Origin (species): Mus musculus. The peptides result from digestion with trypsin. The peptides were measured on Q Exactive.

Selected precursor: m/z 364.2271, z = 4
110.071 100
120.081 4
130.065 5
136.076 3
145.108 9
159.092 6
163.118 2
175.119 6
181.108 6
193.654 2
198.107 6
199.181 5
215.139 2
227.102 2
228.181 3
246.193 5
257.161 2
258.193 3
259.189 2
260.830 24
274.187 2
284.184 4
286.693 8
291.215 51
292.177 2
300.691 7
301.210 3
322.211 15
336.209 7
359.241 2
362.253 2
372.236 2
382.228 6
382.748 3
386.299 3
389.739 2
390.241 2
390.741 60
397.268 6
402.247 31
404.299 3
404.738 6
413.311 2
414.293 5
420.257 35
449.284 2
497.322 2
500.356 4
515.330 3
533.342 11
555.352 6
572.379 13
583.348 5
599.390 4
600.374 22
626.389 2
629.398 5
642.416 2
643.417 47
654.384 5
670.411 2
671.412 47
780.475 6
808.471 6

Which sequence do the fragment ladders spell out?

Neutral precursor mass: 1452.879 Da, from m/z 364.2271 at charge 4+.

y series, read from the C-terminus, starting from water plus a proton (19.018):
y1 291.215: +272.197 = K(+144.10)
y2 420.257: +129.042 = E
y3 533.342: +113.085 = L/I
Last y -> MH+ (whole peptide): 920.54 = unidentified residues

b ions: N-terminus first, starting mass one proton (1.007):
b1 301.210: +300.203 = R with the terminal +144.10
b2 414.293: +113.083 = L/I
b3 600.374: +186.081 = W
b4 671.412: +71.038 = A
b5 808.471: +137.059 = H

From b 808.471, y 533.342 and the neutral mass: 113.08 = L/I

Result: (itraq4)-RLWAHLIEK(itraq4), 1452.881 Da (calculated). These steps cannot tell L from I.

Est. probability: 99%
Fragment ions:
110.07 Imm-H
291.22 y_1
671.41 b_4
643.42 a_4
420.26 y_2
402.25 y_2-H2O
600.37 b_3
572.38 a_3
533.34 y_3
145.11 cleaved tag
300.69 b_3++
336.21 b_4++
780.48 a_5
159.09 Imm-W
404.74 b_5++
397.27 b_2-NH3
808.47 b_5
629.40 y_4-NH3
583.35 b_3-NH3
654.38 b_4-NH3
414.29 b_2
301.21 b_1
386.30 a_2
515.33 y_3-H2O
274.19 y_1-NH3
292.18 b_3-NH3++